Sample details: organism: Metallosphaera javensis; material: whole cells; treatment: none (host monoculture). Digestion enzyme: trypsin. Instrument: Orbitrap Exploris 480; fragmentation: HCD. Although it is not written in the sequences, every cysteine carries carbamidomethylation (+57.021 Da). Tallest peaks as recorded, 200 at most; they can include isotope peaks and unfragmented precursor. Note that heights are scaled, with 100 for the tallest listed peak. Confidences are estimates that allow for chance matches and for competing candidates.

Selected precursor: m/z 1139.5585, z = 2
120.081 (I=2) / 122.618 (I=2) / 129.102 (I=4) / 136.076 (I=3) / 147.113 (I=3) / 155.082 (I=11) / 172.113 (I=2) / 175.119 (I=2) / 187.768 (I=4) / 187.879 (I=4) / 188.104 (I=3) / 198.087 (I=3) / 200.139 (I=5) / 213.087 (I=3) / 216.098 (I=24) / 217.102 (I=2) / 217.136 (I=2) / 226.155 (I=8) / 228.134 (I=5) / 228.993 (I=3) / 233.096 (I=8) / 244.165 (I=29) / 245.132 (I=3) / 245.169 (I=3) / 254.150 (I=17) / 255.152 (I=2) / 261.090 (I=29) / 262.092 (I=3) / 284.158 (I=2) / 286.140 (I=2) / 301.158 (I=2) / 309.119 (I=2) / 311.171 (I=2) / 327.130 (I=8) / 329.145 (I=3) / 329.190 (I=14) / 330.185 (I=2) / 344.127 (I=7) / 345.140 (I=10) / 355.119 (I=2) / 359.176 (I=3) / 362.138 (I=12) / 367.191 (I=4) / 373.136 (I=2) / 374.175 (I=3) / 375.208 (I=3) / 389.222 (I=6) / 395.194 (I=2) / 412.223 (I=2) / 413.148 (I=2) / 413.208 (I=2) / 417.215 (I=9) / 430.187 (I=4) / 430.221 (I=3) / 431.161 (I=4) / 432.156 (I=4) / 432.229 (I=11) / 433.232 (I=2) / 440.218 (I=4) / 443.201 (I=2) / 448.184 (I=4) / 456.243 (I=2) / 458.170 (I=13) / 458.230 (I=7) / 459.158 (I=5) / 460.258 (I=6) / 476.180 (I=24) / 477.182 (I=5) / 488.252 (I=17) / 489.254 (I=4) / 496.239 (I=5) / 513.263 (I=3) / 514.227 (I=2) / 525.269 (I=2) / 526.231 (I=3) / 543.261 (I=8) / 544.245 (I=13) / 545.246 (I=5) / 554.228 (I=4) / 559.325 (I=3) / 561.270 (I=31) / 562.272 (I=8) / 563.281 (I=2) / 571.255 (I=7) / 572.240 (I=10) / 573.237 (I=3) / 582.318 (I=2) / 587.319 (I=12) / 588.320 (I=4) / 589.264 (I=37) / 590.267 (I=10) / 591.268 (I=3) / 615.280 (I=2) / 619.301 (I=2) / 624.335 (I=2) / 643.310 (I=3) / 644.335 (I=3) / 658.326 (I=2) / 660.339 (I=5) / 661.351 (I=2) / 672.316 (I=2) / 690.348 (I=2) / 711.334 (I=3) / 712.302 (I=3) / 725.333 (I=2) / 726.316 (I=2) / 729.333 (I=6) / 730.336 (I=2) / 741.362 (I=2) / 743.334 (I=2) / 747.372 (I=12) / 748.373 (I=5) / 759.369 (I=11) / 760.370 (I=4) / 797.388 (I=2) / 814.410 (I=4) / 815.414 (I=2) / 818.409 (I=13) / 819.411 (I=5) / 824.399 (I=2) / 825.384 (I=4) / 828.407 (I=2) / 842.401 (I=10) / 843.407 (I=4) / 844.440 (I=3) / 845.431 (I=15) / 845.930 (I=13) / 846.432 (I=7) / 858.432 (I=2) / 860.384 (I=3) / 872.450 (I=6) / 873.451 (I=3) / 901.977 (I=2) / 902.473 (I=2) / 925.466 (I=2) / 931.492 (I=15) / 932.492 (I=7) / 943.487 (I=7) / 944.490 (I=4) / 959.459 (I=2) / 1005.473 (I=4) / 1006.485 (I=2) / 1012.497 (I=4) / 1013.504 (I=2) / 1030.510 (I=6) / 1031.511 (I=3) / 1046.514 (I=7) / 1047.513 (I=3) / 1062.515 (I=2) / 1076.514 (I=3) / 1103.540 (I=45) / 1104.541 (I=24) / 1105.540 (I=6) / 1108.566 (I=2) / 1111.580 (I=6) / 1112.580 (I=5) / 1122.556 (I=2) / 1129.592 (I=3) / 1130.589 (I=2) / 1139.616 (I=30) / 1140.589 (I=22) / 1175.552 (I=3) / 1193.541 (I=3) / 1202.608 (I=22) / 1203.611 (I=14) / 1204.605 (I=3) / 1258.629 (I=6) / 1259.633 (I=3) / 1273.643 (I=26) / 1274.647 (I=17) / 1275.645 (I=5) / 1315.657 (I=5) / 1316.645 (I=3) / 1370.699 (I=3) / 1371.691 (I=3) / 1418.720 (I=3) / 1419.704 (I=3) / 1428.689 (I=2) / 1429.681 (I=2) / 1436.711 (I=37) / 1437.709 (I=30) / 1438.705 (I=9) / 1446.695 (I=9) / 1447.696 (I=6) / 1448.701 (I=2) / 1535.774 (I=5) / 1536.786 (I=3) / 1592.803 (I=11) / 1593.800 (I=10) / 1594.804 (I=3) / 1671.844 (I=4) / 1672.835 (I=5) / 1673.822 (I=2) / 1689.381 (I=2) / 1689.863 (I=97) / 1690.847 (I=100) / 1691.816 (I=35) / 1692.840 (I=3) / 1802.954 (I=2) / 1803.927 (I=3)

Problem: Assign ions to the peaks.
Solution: 129.102 is y1-H2O+, 136.076 is imm. Y, 147.113 is y1+, 155.082 is int. PG, 188.104 is int. TN-CO, 198.087 is int. TN-H2O, 200.139 is int. NL-CO, 216.098 is int. TN, 217.102 is int. TN iso1, 226.155 is y2-H2O+, 228.134 is int. NL, 233.096 is a2+, 244.165 is y2+, 245.169 is y2+ iso1, 254.150 is int. PGV, 255.152 is int. PGV iso1, 261.090 is b2+, 262.092 is b2+ iso1, 286.140 is int. GDI, 327.130 is int. ETN-H2O, 344.127 is b3-H2O+, 345.140 is int. ETN, 362.138 is b3+, 375.208 is y3+, 417.215 is int. PGVY, 432.229 is y4+, 433.232 is y4+ iso1, 448.184 is a4+, 458.170 is b4-H2O+, 459.158 is b4-NH3+, 476.180 is b4+, 477.182 is b4+ iso1, 488.252 is int. PGVYA, 489.254 is int. PGVYA iso1, 543.261 is y5-H2O+, 544.245 is y5-NH3+, 545.246 is y5-NH3+ iso1, 561.270 is y5+, 562.272 is y5+ iso1, 563.281 is y5+ iso2, 571.255 is b5-H2O+, 572.240 is b5-NH3+, 587.319 is int. PGVYAV, 588.320 is int. PGVYAV iso1, 589.264 is b5+, 590.267 is b5+ iso1, 591.268 is b5+ iso2, 643.310 is y6-NH3+, 660.339 is y6+, 725.333 is b7-H2O+, 726.316 is b7-NH3+, 743.334 is b7+, 747.372 is y7+, 748.373 is y7+ iso1, 814.410 is a8+, 815.414 is a8+ iso1, 818.409 is y8+, 819.411 is y8+ iso1, 824.399 is b8-H2O+, 825.384 is b8-NH3+, 842.401 is b8+, 843.407 is b8+ iso1, 845.431 is y17++, 845.930 is y17++ iso1, 846.432 is y17++ iso2, 901.977 is y18++, 902.473 is y18++ iso1, 931.492 is y9+, 932.492 is y9+ iso1, 1005.473 is b9+, 1006.485 is b9+ iso1, 1046.514 is y10+, 1047.513 is y10+ iso1, 1076.514 is b10+, 1103.540 is y11+, 1104.541 is y11+ iso1, 1105.540 is y11+ iso2, 1202.608 is y12+, 1203.611 is y12+ iso1, 1204.605 is y12+ iso2, 1273.643 is y13+, 1274.647 is y13+ iso1, 1275.645 is y13+ iso2, 1436.711 is y14+, 1437.709 is y14+ iso1, 1438.705 is y14+ iso2, 1535.774 is y15+, 1536.786 is y15+ iso1, 1592.803 is y16+, 1593.800 is y16+ iso1, 1594.804 is y16+ iso2, 1671.844 is y17-H2O+, 1672.835 is y17-NH3+, 1689.863 is y17+, 1802.954 is y18+

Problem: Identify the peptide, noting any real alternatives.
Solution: METNLPGVYAVGDIASVEGMPK
Match probability: 99%

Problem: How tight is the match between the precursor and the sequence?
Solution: theoretical_mz=1139.5583; error=+0.1 ppm.

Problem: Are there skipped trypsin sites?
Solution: There are none.